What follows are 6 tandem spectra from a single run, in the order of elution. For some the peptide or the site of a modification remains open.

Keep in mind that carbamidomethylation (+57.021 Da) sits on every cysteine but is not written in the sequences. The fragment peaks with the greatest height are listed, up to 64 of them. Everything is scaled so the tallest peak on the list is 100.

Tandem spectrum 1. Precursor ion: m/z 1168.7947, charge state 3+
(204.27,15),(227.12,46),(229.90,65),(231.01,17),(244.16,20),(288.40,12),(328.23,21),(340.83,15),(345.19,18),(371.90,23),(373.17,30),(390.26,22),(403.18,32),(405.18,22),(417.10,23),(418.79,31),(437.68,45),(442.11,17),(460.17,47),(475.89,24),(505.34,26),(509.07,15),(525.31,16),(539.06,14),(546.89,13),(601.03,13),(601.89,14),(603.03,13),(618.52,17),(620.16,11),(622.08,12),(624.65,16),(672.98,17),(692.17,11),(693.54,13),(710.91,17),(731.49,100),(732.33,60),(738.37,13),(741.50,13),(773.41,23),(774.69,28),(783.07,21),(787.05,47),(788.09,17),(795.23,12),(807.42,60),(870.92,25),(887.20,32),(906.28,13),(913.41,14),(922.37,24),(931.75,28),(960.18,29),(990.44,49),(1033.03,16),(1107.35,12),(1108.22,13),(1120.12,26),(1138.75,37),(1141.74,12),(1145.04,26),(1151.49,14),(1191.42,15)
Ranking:
1. TQDDTQTDDSQKDDGQTDQDQTDDSTNDQDK with an M+1 precursor 0.85
2. something else 0.15
Marked peaks:
(204.27,15) ?,(227.12,46) ?,(229.90,65) b2+,(231.01,17) ?,(244.16,20) ?,(288.40,12) ?,(328.23,21) b3-NH3+,(340.83,15) ?,(345.19,18) b3+,(371.90,23) ?,(373.17,30) y3-NH3+,(390.26,22) y3+,(403.18,32) ?,(405.18,22) ?,(417.10,23) ?,(418.79,31) ?,(437.68,45) ?,(442.11,17) b4-H2O+,(460.17,47) b4+,(475.89,24) ?,(505.34,26) y4+,(509.07,15) ?,(525.31,16) ?,(539.06,14) ?,(546.89,13) ?,(601.03,13) ?,(601.89,14) ?,(603.03,13) ?,(618.52,17) ?,(620.16,11) ?,(622.08,12) ?,(624.65,16) ?,(672.98,17) ?,(692.17,11) ?,(693.54,13) ?,(710.91,17) ?,(731.49,100) ?,(732.33,60) ?,(738.37,13) ?,(741.50,13) ?,(773.41,23) b7-NH3+,(774.69,28) ?,(783.07,21) ?,(787.05,47) ?,(788.09,17) ?,(795.23,12) ?,(807.42,60) y7+,(870.92,25) ?,(887.20,32) ?,(906.28,13) ?,(913.41,14) ?,(922.37,24) y8+,(931.75,28) ?,(960.18,29) ?,(990.44,49) ?,(1033.03,16) ?,(1107.35,12) b10+,(1108.22,13) ?,(1120.12,26) ?,(1138.75,37) y10+,(1141.74,12) ?,(1145.04,26) ?,(1151.49,14) ?,(1191.42,15) ?

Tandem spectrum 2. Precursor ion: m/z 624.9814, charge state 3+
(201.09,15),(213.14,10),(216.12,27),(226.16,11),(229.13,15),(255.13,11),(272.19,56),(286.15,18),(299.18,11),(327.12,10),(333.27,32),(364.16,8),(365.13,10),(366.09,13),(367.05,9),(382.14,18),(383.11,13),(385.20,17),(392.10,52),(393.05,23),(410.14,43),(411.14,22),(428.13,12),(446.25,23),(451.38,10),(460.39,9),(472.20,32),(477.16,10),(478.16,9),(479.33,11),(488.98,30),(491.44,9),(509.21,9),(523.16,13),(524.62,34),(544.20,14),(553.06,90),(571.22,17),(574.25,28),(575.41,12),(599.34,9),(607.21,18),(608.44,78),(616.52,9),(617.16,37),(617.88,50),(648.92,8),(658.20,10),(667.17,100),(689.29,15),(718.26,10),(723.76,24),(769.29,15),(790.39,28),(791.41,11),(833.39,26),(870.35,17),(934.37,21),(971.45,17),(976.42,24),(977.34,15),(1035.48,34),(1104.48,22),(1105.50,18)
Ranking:
1. ENTT[Dehydrated]IVEGAGETDKISAR 0.40
2. ENT[Dehydrated]TIVEGAGETDKISAR 0.35
3. E[Dehydrated]NTTIVEGAGETDKISAR 0.15
Too few site-determining ions to place the modification firmly.
Marked peaks under the best match:
(201.09,15) ?,(213.14,10) ?,(216.12,27) a2+,(226.16,11) ?,(229.13,15) ?,(255.13,11) ?,(272.19,56) ?,(286.15,18) ?,(299.18,11) ?,(327.12,10) b3-H2O+,(333.27,32) y3+,(364.16,8) ?,(365.13,10) ?,(366.09,13) ?,(367.05,9) ?,(382.14,18) ?,(383.11,13) ?,(385.20,17) ?,(392.10,52) ?,(393.05,23) ?,(410.14,43) b4-H2O+,(411.14,22) ?,(428.13,12) b4+,(446.25,23) y4+,(451.38,10) ?,(460.39,9) y8++,(472.20,32) ?,(477.16,10) ?,(478.16,9) ?,(479.33,11) ?,(488.98,30) y9++,(491.44,9) ?,(509.21,9) ?,(523.16,13) b5-H2O+,(524.62,34) y10++,(544.20,14) ?,(553.06,90) y11++,(571.22,17) ?,(574.25,28) y5+,(575.41,12) y5+ 13C,(599.34,9) ?,(607.21,18) ?,(608.44,78) y12-H2O++,(616.52,9) ?,(617.16,37) y12++,(617.88,50) ?,(648.92,8) ?,(658.20,10) ?,(667.17,100) y13++,(689.29,15) y6+,(718.26,10) ?,(723.76,24) ?,(769.29,15) b7+,(790.39,28) y7+,(791.41,11) y7+ 13C,(833.39,26) ?,(870.35,17) ?,(934.37,21) ?,(971.45,17) ?,(976.42,24) y9+,(977.34,15) y9+ 13C,(1035.48,34) ?,(1104.48,22) y11+,(1105.50,18) y11+ 13C

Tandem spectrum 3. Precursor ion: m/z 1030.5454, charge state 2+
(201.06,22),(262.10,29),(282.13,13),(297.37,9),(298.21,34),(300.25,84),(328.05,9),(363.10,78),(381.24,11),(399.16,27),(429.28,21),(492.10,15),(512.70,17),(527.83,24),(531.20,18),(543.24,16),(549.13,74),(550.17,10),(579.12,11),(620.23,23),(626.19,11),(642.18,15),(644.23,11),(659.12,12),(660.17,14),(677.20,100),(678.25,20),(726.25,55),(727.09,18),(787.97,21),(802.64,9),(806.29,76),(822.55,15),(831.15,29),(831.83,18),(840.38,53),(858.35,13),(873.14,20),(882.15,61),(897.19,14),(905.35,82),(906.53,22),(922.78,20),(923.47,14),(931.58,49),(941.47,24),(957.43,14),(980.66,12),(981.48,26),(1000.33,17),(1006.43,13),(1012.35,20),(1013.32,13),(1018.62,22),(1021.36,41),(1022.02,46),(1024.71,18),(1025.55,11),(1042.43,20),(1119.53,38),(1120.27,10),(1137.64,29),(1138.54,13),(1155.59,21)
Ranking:
1. VVVTK[Butyryl]ENTTIVEGAGETDK 0.45
2. something else 0.55
Marked peaks:
(201.06,22) ?,(262.10,29) y2+,(282.13,13) ?,(297.37,9) ?,(298.21,34) b3+,(300.25,84) ?,(328.05,9) ?,(363.10,78) y3+,(381.24,11) b4-H2O+,(399.16,27) b4+,(429.28,21) ?,(492.10,15) y4+,(512.70,17) ?,(527.83,24) ?,(531.20,18) y5-H2O+,(543.24,16) ?,(549.13,74) y5+,(550.17,10) y5+ 13C,(579.12,11) ?,(620.23,23) y6+,(626.19,11) ?,(642.18,15) ?,(644.23,11) ?,(659.12,12) ?,(660.17,14) ?,(677.20,100) y7+,(678.25,20) y7+ 13C,(726.25,55) b6+,(727.09,18) b6+ 13C,(787.97,21) ?,(802.64,9) ?,(806.29,76) y8+,(822.55,15) y15-H2O++ or b7-H2O+,(831.15,29) ?,(831.83,18) ?,(840.38,53) b7+,(858.35,13) ?,(873.14,20) ?,(882.15,61) y16++,(897.19,14) ?,(905.35,82) y9+,(906.53,22) y9+ 13C,(922.78,20) ?,(923.47,14) b8-H2O+,(931.58,49) y17++,(941.47,24) b8+,(957.43,14) ?,(980.66,12) ?,(981.48,26) ?,(1000.33,17) ?,(1006.43,13) ?,(1012.35,20) ?,(1013.32,13) ?,(1018.62,22) ?,(1021.36,41) ?,(1022.02,46) precursor-H2O++,(1024.71,18) ?,(1025.55,11) ?,(1042.43,20) b9+,(1119.53,38) y11+,(1120.27,10) ?,(1137.64,29) b10-H2O+,(1138.54,13) ?,(1155.59,21) b10+

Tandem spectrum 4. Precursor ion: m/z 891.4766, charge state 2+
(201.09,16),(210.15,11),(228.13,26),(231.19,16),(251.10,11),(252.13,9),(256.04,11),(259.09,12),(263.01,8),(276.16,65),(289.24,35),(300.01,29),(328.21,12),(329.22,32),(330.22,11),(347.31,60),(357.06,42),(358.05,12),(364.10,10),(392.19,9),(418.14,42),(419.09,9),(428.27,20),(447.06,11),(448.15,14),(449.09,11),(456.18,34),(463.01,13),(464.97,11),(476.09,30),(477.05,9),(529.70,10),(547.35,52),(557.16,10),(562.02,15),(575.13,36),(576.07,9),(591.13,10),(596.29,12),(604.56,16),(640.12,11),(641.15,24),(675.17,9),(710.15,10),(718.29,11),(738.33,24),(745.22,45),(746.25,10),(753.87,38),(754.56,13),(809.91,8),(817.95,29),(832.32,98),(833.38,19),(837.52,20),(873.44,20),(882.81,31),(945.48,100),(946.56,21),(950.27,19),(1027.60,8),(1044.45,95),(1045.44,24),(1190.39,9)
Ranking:
1. FKAEVYVLSK[Butyryl]EEGGR 0.80
2. something else 0.20
Marked peaks:
(201.09,16) ?,(210.15,11) ?,(228.13,26) ?,(231.19,16) ?,(251.10,11) ?,(252.13,9) ?,(256.04,11) ?,(259.09,12) b2-NH3+,(263.01,8) ?,(276.16,65) b2+,(289.24,35) y3+,(300.01,29) ?,(328.21,12) ?,(329.22,32) b3-H2O+,(330.22,11) ?,(347.31,60) b3+,(357.06,42) ?,(358.05,12) ?,(364.10,10) ?,(392.19,9) ?,(418.14,42) y4+,(419.09,9) y4+ 13C,(428.27,20) ?,(447.06,11) ?,(448.15,14) a4+,(449.09,11) ?,(456.18,34) ?,(463.01,13) ?,(464.97,11) ?,(476.09,30) b4+,(477.05,9) b4+ 13C,(529.70,10) ?,(547.35,52) y5+,(557.16,10) b5-H2O+,(562.02,15) ?,(575.13,36) b5+,(576.07,9) b5+ 13C,(591.13,10) ?,(596.29,12) ?,(604.56,16) y10++,(640.12,11) ?,(641.15,24) ?,(675.17,9) ?,(710.15,10) ?,(718.29,11) y12++,(738.33,24) b6+,(745.22,45) y6+,(746.25,10) y6+ 13C,(753.87,38) y13++,(754.56,13) ?,(809.91,8) ?,(817.95,29) y14++,(832.32,98) y7+,(833.38,19) y7+ 13C,(837.52,20) b7+,(873.44,20) ?,(882.81,31) precursor-H2O++,(945.48,100) y8+,(946.56,21) y8+ 13C,(950.27,19) ?,(1027.60,8) ?,(1044.45,95) y9+,(1045.44,24) y9+ 13C,(1190.39,9) ?

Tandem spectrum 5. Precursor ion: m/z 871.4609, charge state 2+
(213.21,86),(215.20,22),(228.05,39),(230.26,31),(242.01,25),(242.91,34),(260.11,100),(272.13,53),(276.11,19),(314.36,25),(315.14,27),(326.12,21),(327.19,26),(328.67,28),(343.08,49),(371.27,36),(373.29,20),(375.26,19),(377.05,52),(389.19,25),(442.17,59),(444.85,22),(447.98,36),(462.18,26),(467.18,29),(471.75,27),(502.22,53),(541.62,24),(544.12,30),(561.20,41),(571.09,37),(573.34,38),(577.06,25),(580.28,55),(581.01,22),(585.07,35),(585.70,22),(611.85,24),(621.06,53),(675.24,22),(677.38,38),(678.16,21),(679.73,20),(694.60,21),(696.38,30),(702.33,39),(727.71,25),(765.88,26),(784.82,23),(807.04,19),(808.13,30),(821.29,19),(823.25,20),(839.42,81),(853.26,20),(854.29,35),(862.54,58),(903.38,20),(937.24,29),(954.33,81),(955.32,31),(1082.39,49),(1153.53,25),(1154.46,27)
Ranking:
1. VLNDFAKN[Deamidated]HEALEIK 0.99
Marked peaks:
(213.21,86) b2+,(215.20,22) ?,(228.05,39) ?,(230.26,31) ?,(242.01,25) ?,(242.91,34) ?,(260.11,100) y2+,(272.13,53) ?,(276.11,19) ?,(314.36,25) ?,(315.14,27) ?,(326.12,21) ?,(327.19,26) b3+,(328.67,28) ?,(343.08,49) ?,(371.27,36) ?,(373.29,20) ?,(375.26,19) ?,(377.05,52) ?,(389.19,25) y3+,(442.17,59) b4+,(444.85,22) ?,(447.98,36) ?,(462.18,26) ?,(467.18,29) ?,(471.75,27) ?,(502.22,53) y4+,(541.62,24) ?,(544.12,30) ?,(561.20,41) a5+,(571.09,37) ?,(573.34,38) y5+,(577.06,25) ?,(580.28,55) ?,(581.01,22) ?,(585.07,35) ?,(585.70,22) ?,(611.85,24) ?,(621.06,53) ?,(675.24,22) ?,(677.38,38) b12++,(678.16,21) ?,(679.73,20) ?,(694.60,21) ?,(696.38,30) ?,(702.33,39) y6+,(727.71,25) ?,(765.88,26) ?,(784.82,23) ?,(807.04,19) ?,(808.13,30) ?,(821.29,19) ?,(823.25,20) ?,(839.42,81) y7+,(853.26,20) ?,(854.29,35) ?,(862.54,58) precursor-H2O++,(903.38,20) b8+,(937.24,29) ?,(954.33,81) y8+,(955.32,31) y8+ 13C,(1082.39,49) y9+,(1153.53,25) y10+,(1154.46,27) ?

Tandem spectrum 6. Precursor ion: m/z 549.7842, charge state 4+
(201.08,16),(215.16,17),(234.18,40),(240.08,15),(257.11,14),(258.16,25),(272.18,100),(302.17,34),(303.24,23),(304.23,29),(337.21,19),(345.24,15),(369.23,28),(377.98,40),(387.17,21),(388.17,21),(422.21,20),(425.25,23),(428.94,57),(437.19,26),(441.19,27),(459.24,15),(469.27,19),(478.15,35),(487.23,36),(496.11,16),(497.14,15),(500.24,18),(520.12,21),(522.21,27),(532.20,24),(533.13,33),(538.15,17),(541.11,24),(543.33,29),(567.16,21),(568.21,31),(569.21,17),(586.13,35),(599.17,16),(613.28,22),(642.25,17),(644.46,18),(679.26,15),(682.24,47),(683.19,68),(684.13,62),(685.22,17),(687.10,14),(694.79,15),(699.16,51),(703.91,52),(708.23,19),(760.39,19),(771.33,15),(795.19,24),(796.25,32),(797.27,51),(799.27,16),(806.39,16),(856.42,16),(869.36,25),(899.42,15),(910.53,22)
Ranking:
1. KGDSVVTIGGLHGT[Dehydrated]VDSIDESK 0.30
2. KGDSVVTIGGLHGTVD[Dehydrated]SIDESK 0.25
3. KGDSVVTIGGLHGTVDS[Dehydrated]IDESK 0.15
4. KGDSVVT[Dehydrated]IGGLHGTVDSIDESK 0.10
5. something else 0.20
Too few site-determining ions to place the modification firmly.
Marked peaks under the best match:
(201.08,16) ?,(215.16,17) ?,(234.18,40) y2+,(240.08,15) ?,(257.11,14) ?,(258.16,25) ?,(272.18,100) ?,(302.17,34) ?,(303.24,23) ?,(304.23,29) ?,(337.21,19) ?,(345.24,15) ?,(369.23,28) ?,(377.98,40) ?,(387.17,21) ?,(388.17,21) b4+,(422.21,20) ?,(425.25,23) ?,(428.94,57) ?,(437.19,26) ?,(441.19,27) ?,(459.24,15) ?,(469.27,19) ?,(478.15,35) y4+,(487.23,36) b5+,(496.11,16) ?,(497.14,15) ?,(500.24,18) ?,(520.12,21) ?,(522.21,27) ?,(532.20,24) ?,(533.13,33) ?,(538.15,17) ?,(541.11,24) ?,(543.33,29) ?,(567.16,21) ?,(568.21,31) ?,(569.21,17) ?,(586.13,35) b6+,(599.17,16) ?,(613.28,22) ?,(642.25,17) ?,(644.46,18) ?,(679.26,15) ?,(682.24,47) ?,(683.19,68) ?,(684.13,62) ?,(685.22,17) ?,(687.10,14) ?,(694.79,15) ?,(699.16,51) y14++,(703.91,52) ?,(708.23,19) ?,(760.39,19) ?,(771.33,15) ?,(795.19,24) ?,(796.25,32) ?,(797.27,51) ?,(799.27,16) ?,(806.39,16) ?,(856.42,16) ?,(869.36,25) ?,(899.42,15) ?,(910.53,22) ?

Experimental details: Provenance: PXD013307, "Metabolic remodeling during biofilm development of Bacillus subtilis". The biological material was derived from Bacillus subtilis subsp. subtilis NCIB 3610 = ATCC 6051 = DSM 10. Sample details: strain: NCIB 3610; material: pellicle biofilm cells; time: 28 h. For digestion, trypsin was used. The peptide ions were fragmented by HCD. Fragment m/z values are accurate only to about 0.5.